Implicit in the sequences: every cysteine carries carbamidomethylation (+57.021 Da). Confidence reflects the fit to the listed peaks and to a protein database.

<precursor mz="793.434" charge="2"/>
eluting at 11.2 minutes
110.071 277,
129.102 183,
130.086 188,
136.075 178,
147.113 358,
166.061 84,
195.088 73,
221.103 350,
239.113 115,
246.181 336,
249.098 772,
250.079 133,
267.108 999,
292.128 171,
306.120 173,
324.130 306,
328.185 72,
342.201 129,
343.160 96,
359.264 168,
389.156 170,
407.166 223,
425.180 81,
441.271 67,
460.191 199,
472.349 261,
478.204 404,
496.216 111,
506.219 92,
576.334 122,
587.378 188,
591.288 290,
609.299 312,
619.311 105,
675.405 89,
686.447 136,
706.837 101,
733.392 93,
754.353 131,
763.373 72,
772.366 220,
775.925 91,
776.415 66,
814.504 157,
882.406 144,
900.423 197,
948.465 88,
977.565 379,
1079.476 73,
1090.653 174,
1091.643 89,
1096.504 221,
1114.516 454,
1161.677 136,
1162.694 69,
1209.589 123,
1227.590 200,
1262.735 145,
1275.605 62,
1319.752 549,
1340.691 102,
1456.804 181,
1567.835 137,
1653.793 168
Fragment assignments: 147.113 (y1 +K); 246.181 (y2 +V); 359.264 (y3 +L); 472.349 (y4 +L); 587.378 (y5 +D); 686.447 (y6 +V); 814.504 (y7 +Q); 977.565 (y8 +Y); 1090.653 (y9 +L); 1161.677 (y10 +A); 1262.735 (y11 +T); 1319.752 (y12 +G); 1456.804 (y13 +H); 267.108 (b2 +EH); 324.130 (b3 +G); 425.180 (b4 +T); 496.216 (b5 +A); 609.299 (b6 +L); 772.366 (b7 +Y); 900.423 (b8 +Q); 1114.516 (b10 +VD); 1227.590 (b11 +L); 1340.691 (b12 +L); 129.102 (y1-H2O); 130.086 (y1-NH3); 249.098 (b2-H2O); 306.120 (b3-H2O); 407.166 (b4-H2O); 478.204 (b5-H2O); 591.288 (b6-H2O); 754.353 (b7-H2O); 882.406 (b8-H2O); 1096.504 (b10-H2O); 1209.589 (b11-H2O); 239.113 (a2); 195.088 (internal HG); 292.128 (internal YQ); 328.185 (internal VDL); 342.201 (internal DLL); 343.160 (internal QVD); 441.271 (internal VDLL); 110.071 (immonium H); 136.075 (immonium Y)
Proposed peptide: EHGTALYQVDLLVK (0.99)
Theoretical neutral mass: 1584.8512 Da
Explained intensity: 81%
Cleavages seen: 13 of 13
Observed mass: 1584.853 Da

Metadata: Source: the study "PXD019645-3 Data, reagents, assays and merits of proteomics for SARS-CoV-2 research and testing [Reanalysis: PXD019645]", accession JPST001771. The sample: material: cells. Digestion of the proteins employed trypsin. Recorded on Orbitrap Fusion Lumos.